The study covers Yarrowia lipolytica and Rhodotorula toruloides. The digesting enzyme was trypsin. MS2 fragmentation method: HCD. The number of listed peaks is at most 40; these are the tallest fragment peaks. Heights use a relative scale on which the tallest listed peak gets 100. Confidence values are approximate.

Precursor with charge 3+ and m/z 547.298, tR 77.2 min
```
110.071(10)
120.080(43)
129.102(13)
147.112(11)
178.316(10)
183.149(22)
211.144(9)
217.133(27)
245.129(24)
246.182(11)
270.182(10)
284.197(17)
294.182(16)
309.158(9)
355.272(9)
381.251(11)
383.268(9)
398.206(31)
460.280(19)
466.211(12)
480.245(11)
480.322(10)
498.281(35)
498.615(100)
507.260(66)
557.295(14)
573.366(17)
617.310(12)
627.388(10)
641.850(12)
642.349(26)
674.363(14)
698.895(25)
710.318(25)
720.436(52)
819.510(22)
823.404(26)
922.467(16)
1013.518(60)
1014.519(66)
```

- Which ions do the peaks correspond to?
  507.260 = y9(2+), 1014.519 = y9 M+1, 1013.518 = y9, 120.080 = Imm-F, 498.281 = y14(3+), 217.133 = a2, 245.129 = b2, 284.197 = int LGL, 294.182 = y2, 129.102 = y1-H2O, 641.850 = y12(2+), 617.310 = y5, 147.112 = y1, 381.251 = int PLGL, 480.245 = y4, 270.182 = int GLV, 480.322 = int PLGLV, 110.071 = Imm-H, 627.388 = b6, 309.158 = y5(2+), 383.268 = int LGLV

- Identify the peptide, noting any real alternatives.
  1. FPLGLVPGLEHGEFK, 99%